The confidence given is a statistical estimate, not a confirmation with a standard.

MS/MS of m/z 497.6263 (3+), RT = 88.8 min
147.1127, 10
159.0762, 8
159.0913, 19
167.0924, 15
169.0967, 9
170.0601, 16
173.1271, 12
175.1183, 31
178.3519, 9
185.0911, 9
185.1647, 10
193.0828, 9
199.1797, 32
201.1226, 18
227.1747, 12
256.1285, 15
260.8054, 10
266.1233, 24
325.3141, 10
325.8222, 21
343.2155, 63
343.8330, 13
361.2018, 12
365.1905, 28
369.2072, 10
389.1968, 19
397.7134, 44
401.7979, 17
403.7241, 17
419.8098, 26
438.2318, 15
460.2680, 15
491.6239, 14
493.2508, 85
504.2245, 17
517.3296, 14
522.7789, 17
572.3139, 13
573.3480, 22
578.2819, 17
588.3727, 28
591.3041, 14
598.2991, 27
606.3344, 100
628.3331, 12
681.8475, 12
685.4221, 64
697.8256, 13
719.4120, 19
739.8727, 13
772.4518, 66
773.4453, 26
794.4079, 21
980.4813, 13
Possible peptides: {"(cam)-HAVQLLSPASIVAK": "45%", "H(cam)AVQLLSPASIVAK": "25%"}
Neutral mass: 1489.857 Da
Explained peaks, assuming the first: 147.1127: y1, 159.0762: internal AS, 167.0924: a1, 169.0967: internal PA, 185.0911: internal SP, 199.1797: internal LL-CO, 201.1226: y2-NH3, 227.1747: internal LL, 256.1285: internal SPA, 266.1233: b2, 343.2155: y7 2+, 365.1905: b3, 403.7241: b7 2+, 491.6239: precursor-H2O 3+, 493.2508: b4, 517.3296: y5, 522.7789: b10-NH3 2+, 588.3727: y6, 606.3344: b5, 685.4221: y7, 719.4120: b6, 772.4518: y8

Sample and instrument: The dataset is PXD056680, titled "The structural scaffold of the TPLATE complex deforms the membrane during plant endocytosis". Source organism: Arabidopsis thaliana. Protein cleavage by trypsin.